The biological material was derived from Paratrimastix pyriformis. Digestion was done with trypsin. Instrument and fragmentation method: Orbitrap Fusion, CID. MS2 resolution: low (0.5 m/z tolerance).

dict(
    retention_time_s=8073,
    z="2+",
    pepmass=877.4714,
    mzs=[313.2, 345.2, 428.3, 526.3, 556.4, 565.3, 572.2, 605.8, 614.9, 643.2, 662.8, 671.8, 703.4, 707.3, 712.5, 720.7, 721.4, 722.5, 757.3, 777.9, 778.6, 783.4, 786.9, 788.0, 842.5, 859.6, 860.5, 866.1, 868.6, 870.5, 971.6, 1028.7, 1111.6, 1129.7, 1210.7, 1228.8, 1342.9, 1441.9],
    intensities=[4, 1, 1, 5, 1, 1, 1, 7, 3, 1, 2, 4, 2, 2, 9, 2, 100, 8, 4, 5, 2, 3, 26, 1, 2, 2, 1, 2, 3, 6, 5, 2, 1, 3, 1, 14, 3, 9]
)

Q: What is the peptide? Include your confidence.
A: (tmt)-VVNTNITGTVNVMY (prob. 99%)

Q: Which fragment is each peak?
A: 313.2 -> y2 | 428.3 -> b2 | 526.3 -> y4 | 783.4 -> y7 | 842.5 -> a6 | 868.6 -> p-H2O++ | 870.5 -> b6 | 971.6 -> b7 | 1028.7 -> b8 | 1129.7 -> b9 | 1210.7 -> b10-H2O | 1228.8 -> b10 | 1342.9 -> b11 | 1441.9 -> b12

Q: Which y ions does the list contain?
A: y2, y4 and y7.

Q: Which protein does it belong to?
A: 40S ribosomal protein S18 (PAPYR_10026, A0ABQ8U6V7), residues 71 to 84.

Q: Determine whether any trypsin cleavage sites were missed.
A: Zero.